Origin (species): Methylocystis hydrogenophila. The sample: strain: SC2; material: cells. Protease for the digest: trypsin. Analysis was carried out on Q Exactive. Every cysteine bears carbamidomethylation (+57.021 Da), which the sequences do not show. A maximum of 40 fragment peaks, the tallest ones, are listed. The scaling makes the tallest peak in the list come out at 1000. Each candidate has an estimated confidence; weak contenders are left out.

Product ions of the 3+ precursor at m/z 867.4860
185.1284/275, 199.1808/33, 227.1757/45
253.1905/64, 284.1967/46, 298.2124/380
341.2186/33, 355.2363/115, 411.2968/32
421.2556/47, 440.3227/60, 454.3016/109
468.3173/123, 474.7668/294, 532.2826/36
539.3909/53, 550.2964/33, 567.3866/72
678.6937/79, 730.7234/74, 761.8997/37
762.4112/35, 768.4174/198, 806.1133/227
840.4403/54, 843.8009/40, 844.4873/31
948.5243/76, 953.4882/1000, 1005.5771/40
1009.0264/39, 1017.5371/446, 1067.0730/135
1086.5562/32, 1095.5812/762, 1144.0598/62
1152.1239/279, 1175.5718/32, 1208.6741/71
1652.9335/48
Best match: ALLLGVKPENIFIEDLREEFVR
Chance of being right: 99%
Modifications: none | Calculated monoisotopic mass: 2599.4374 Da | Error: -0.5 ppm | Intensity explained: 87% | Bonds covered: 11 of 21 | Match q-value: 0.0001 | Observed mass: 2599.436 Da | Stretches of unproven order: A1-L2, P8-E9, N10-E14, L16-E18, F20-R22
Fragment annotation:
185.1284/275 [b2], 199.1808/33 [internal LL-CO], 227.1757/45 [internal LL]
253.1905/64 [?], 284.1967/46 [internal LLG], 298.2124/380 [b3]
341.2186/33 [?], 355.2363/115 [?], 411.2968/32 [b4]
421.2556/47 [y3], 440.3227/60 [a5], 454.3016/109 [?]
468.3173/123 [b5], 474.7668/294 [y7^2+], 532.2826/36 [y8^2+]
539.3909/53 [a6], 550.2964/33 [y4], 567.3866/72 [b6]
678.6937/79 [?], 730.7234/74 [?], 761.8997/37 [?]
762.4112/35 [?], 768.4174/198 [y19^3+], 806.1133/227 [y20^3+]
840.4403/54 [y13^2+], 843.8009/40 [?], 844.4873/31 [?]
948.5243/76 [y7], 953.4882/1000 [y15^2+], 1005.5771/40 [?]
1009.0264/39 [y16-NH3^2+], 1017.5371/446 [y16^2+], 1067.0730/135 [y17^2+]
1086.5562/32 [?], 1095.5812/762 [y18^2+], 1144.0598/62 [?]
1152.1239/279 [y19^2+], 1175.5718/32 [y9-NH3], 1208.6741/71 [y20^2+]
1652.9335/48 [b15]